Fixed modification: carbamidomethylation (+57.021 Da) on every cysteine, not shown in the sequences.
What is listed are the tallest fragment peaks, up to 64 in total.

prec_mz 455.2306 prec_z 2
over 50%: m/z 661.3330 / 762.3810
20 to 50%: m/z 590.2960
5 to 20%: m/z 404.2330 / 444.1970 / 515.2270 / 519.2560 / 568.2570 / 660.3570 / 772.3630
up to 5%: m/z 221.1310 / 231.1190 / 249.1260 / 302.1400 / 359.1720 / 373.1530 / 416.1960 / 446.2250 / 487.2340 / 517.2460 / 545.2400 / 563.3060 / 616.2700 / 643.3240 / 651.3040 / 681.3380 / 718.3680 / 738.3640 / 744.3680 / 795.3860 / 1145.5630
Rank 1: FTAADWAK
Est. probability: 0.99
Molecular formula: C43H60N10O12 | Calculated mass: 908.4392 Da | Error: +8.2 ppm | Bonds covered: 5 of 7
Assigned peaks: {"661.3330": "y(6)", "762.3810": "y(7)", "590.2960": "y(5)", "519.2560": "y(4)", "404.2330": "y(3)", "744.3680": "y(7)-H2O", "373.1530": "internal ADW", "221.1310": "a(2)", "446.2250": "p-H2O++", "249.1260": "b(2)", "643.3240": "y(6)-H2O"}

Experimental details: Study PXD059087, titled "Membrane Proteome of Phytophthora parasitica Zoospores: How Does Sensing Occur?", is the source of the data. This sample is of Phytophthora nicotianae origin. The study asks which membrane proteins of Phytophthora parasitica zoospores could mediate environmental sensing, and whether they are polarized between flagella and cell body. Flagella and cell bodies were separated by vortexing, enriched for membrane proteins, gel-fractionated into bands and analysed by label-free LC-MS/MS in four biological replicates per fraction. Conditions of this sample: material: zoospore flagella membrane fraction; time: zoospore stage; medium: V8 liquid medium, then 2% water agar for 7 days, zoospores released in water; extract: membrane-enriched (Mem-PER), SDS-PAGE gel band in-gel tryptic digest. Digestion of the proteins employed trypsin. MS/MS acquired on timsTOF Pro.